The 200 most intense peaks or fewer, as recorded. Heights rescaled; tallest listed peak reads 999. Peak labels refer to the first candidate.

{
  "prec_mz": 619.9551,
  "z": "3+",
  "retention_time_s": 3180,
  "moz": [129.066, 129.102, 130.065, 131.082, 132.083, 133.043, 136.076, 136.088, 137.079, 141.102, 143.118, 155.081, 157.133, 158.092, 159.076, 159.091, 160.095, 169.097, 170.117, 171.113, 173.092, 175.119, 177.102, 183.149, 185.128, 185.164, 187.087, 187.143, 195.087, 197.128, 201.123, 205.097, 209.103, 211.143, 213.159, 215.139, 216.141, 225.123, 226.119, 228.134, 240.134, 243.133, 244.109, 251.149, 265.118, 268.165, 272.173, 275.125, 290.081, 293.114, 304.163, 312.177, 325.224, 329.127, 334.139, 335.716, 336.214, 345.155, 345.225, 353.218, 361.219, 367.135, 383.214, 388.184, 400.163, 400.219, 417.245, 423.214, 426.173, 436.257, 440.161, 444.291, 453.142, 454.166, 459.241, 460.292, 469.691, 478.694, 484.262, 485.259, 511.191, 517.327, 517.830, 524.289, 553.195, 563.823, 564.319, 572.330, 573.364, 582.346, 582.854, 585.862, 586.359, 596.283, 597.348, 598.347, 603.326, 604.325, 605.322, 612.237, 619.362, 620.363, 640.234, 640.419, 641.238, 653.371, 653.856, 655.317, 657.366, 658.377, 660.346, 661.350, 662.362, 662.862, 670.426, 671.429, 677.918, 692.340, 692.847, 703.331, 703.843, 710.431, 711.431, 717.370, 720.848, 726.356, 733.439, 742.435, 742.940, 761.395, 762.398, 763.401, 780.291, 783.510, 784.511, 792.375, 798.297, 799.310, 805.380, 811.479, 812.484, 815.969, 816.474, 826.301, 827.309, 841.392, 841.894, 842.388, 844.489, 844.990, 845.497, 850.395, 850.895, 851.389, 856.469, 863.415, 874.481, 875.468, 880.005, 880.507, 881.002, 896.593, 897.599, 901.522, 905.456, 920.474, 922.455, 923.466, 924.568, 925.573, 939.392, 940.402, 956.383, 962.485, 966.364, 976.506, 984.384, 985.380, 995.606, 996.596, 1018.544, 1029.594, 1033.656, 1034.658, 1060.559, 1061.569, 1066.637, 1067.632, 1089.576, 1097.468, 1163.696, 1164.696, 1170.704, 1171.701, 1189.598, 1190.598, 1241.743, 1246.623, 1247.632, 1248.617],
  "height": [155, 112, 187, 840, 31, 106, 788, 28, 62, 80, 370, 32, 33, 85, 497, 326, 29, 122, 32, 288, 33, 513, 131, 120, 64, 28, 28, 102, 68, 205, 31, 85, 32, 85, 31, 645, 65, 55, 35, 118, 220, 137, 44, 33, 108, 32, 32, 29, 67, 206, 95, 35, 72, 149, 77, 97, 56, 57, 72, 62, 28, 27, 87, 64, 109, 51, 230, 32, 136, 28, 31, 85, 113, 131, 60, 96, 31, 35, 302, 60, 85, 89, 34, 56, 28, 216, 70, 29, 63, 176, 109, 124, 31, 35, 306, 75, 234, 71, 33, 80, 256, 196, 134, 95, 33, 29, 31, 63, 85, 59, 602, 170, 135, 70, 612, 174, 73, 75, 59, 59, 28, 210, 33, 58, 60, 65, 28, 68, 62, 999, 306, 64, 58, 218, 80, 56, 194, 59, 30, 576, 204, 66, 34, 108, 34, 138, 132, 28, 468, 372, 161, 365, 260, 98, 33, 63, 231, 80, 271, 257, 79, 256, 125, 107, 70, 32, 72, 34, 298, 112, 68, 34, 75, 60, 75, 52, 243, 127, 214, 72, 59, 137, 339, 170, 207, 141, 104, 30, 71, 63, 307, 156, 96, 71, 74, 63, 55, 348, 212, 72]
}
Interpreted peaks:
  175.119 y1+ +R
  304.163 y2+ +E
  417.245 y3+ +L
  603.326 y4+ +W
  660.346 y5+ +G
  761.395 y6+ +T
  874.481 y7+ +I
  1060.559 y8+ +W
  1189.598 y9+ +E
  1246.623 y10+ +G
  692.340 y11++ +H
  720.848 y12++ +G
  850.395 y15++ +SGD
  159.076 b2+ +SA
  612.237 b7+
  798.297 b9+ +GE
  984.384 b10+ +W
  1097.468 b11+ +I
  158.092 y1-NH3+
  400.219 y3-NH3+
  856.469 y7-H2O+
  841.392 y15-H2O++
  780.291 b9-H2O+
  966.364 b10-H2O+
  131.082 a2+
  956.383 a10+
  345.155 TGW internal
  367.135 GDGH internal
  159.091 imm W
  160.095 imm W iso1
  604.325 y4+ iso1
  661.350 y5+ iso1
  692.847 y11++ iso1
  762.398 y6+ iso1
  763.401 y6+ iso2
  841.894 y15-H2O++ iso1
  842.388 y15-H2O++ iso2
  850.895 y15++ iso1
  851.389 y15++ iso2
  985.380 b10+ iso1
  1061.569 y8+ iso1
  1190.598 y9+ iso1
  1247.632 y10+ iso1
Candidate peptides: {"SASGDGHGEWITGWLER": "very high, 99%"}
Mods: none | Elemental formula: C81H116N24O27 | Precursor error: -0.4 ppm | Cleavages seen: 13 of 16 | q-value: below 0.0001 | From protein: Aminoglycoside phosphotransferase domain-containing protein (FRAAL4141, Q0RI88) | Position in protein: 2-18 | Species: Frankia alni
Further peaks fit a co-eluting peptide: EIYEC(+57.02)PAAITLLTAHR (3+, m/z 619.99): b2+ 243.133, y2+ 312.177, y3+ 383.214, y4+ 484.262, y5+ 597.348, y6+ 710.431, y7+ 811.479, y8+ 924.568, y9+ 995.606, y10+ 1066.637, y11+ 1163.696

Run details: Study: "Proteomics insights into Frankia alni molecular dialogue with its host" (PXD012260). The analysed material came from Frankia alni ACN14a. The sample: strain: ACN14a. Proteolysis was carried out with trypsin. The measurements were made on Q Exactive.